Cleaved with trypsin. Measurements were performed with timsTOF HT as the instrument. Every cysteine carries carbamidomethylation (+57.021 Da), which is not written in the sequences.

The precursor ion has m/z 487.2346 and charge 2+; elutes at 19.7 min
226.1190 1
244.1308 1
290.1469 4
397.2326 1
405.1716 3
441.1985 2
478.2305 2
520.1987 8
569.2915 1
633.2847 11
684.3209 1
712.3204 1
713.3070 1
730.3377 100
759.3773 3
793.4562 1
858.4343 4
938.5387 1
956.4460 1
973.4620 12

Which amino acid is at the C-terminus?
Arginine (R)

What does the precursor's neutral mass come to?
The expression (m/z − 1.00728) × 2 evaluates to 972.455 Da.

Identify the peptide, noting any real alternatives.
DKPIDDDR (near certain)

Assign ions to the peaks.
226.1190: b2-18
244.1308: b2
290.1469: y2
405.1716: y3
441.1985: internal PIDD
478.2305: p-18^2
520.1987: y4
569.2915: b5
633.2847: y5
684.3209: b6
712.3204: y6-18
713.3070: y6-17
730.3377: y6
858.4343: y7
973.4620: p

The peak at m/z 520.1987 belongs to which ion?
m/z 520.1987 is assigned as y4, that is, the last 4 residues (DDDR), charge 1+.

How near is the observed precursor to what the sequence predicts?
Computed m/z 487.2329, giving +3.5 ppm error.

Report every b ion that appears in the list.
b2, b5 and b6.

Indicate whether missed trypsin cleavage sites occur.
None present.